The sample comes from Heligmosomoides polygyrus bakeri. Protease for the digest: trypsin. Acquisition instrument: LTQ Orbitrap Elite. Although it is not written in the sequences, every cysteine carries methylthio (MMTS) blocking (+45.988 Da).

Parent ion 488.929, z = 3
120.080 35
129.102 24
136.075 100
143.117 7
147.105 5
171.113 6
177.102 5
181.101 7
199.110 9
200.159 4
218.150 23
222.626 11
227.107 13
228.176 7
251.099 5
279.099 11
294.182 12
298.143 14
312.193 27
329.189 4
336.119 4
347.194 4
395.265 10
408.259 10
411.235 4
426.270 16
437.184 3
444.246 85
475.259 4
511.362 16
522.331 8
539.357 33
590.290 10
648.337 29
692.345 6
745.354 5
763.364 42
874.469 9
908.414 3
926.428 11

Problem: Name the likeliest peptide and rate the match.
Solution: KVPTLYDGFPEAK
Match confidence: 99%

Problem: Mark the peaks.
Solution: {"F immonium": 120.080, "y1-H2O": 129.102, "Y immonium": 136.075, "internal-PT-CO": 171.113, "internal-PT": 199.110, "y2": 218.150, "y4++": 222.626, "internal-YD": 279.099, "internal-PTL-H2O": 294.182, "internal-PEA": 298.143, "internal-PTL": 312.193, "internal-YDG": 336.119, "y3": 347.194, "b4-H2O": 408.259, "b4": 426.270, "y4": 444.246, "internal-PTLY": 475.259, "a5": 511.362, "b5-NH3": 522.331, "b5": 539.357, "y6": 648.337, "y7-H2O": 745.354, "y7": 763.364, "b8": 874.469, "y8-H2O": 908.414, "y8": 926.428}

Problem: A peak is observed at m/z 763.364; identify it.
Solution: m/z: 763.364 | Ion: y7 | Description: the last 7 residues (DGFPEAK), charge 1+

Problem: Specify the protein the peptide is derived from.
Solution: glutathione transferase (HPBE_LOCUS10558, A0A183FRS0), residues 169 to 181.

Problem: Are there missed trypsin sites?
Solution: 1, namely after K1.